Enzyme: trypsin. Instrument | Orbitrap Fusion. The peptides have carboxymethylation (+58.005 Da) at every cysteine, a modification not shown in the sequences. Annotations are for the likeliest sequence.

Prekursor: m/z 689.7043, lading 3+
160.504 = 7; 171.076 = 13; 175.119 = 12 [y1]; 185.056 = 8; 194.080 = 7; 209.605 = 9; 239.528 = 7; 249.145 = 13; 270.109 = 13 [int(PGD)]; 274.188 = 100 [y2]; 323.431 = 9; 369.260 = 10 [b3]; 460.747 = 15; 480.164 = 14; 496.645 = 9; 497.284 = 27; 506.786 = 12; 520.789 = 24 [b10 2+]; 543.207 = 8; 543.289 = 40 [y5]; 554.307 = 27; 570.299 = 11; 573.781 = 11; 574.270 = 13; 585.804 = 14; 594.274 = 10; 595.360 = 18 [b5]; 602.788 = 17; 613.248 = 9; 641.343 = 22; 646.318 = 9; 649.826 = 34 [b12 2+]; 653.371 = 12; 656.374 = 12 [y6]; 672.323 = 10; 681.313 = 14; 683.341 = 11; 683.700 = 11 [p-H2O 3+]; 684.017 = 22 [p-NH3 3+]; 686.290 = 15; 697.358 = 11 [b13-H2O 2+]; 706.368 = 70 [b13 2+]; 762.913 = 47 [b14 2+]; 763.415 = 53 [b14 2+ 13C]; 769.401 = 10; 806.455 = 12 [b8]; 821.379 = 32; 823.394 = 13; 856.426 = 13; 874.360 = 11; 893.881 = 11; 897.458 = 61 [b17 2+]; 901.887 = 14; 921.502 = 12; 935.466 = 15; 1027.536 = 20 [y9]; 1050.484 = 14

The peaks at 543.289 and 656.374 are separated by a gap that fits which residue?
gap=113.085; residue=leucine or isoleucine (L/I); residue mass=113.084

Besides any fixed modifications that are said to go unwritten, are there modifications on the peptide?
No, none.

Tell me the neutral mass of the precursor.
2066.091 Da, from (m/z − 1.00728) × 3.

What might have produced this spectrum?
LRVPEGPGPHEELLPGDVR (confidence 0.99)